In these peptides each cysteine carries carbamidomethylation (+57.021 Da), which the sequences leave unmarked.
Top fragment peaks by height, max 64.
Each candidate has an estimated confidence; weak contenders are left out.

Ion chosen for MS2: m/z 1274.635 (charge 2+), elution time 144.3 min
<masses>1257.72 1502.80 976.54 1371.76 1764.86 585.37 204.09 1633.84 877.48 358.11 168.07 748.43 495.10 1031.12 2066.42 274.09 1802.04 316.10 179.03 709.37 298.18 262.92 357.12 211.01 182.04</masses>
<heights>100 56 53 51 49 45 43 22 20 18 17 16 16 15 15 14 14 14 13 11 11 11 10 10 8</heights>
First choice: TTYFGTIMMMNPALVEYPISLR
Posterior probability: 0.90
Alternatives: none
PTMs: none
Formula: C116H182N26O32S3
Calculated mass: 2547.2576 Da
Explained intensity: 63%
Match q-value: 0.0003
From protein: Phospholipid transfer protein-like (LOC106583677, A0A1S3P7R9)
Species: Salmo salar
Fragment assignments:
ion	m/z
y5	585.37
y6 +Y	748.43
y7 +E	877.48
y8 +V	976.54
y11 +PAL	1257.72
y12 +N	1371.76
y13 +M	1502.80
y14 +M	1633.84
y15 +M	1764.86

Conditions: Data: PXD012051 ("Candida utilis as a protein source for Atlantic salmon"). Sample origin: Salmo salar. Experimental condition: material: blood plasma. Peptides were generated by digestion with trypsin. Note that the instrument was Q Exactive.